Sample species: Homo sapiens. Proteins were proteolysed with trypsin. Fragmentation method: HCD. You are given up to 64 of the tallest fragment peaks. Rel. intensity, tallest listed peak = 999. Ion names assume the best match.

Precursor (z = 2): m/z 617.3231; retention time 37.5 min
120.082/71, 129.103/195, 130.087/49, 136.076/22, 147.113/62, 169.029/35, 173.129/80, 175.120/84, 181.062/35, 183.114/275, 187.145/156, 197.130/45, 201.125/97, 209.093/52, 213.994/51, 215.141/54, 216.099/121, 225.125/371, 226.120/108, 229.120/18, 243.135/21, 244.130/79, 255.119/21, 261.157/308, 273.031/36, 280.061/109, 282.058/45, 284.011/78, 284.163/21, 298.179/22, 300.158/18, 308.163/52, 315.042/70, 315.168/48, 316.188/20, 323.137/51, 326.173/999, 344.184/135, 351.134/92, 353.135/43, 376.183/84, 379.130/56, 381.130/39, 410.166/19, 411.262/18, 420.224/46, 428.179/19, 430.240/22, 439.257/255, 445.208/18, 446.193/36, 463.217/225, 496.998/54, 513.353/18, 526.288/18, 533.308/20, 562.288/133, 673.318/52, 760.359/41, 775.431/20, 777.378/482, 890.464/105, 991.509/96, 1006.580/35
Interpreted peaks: y1-H2O = 129.103; y1-NH3 = 130.087; y1 = 147.113; internal VT-CO = 173.129; internal VT-H2O = 183.114; internal VT = 201.125; a2 = 215.141; internal SQ = 216.099; b2-H2O = 225.125; b2 = 243.135; y2-NH3 = 244.130; y2 = 261.157; internal SQV = 315.168; a3 = 316.188; b3-H2O = 326.173; b3 = 344.184; y3 = 376.183; b4-H2O = 439.257; y4-H2O = 445.208; y4-NH3 = 446.193; y4 = 463.217; b5-H2O = 526.288; y5 = 562.288; y6-NH3 = 673.318; y7-NH3 = 760.359; y7 = 777.378; y8 = 890.464; y9 = 991.509
Candidates:
1) (ac)-TVTISQVSDNK | firm, 99%
PTMs: acetylation on the N-terminus | Theoretical neutral mass: 1232.6248 Da | Error: +5.5 ppm | Backbone bonds with an ion: 8 of 10 | Taxon: Homo sapiens | Precursor neutral mass: 1232.632 Da | Stretches of unproven order: T1-V2, S5-Q6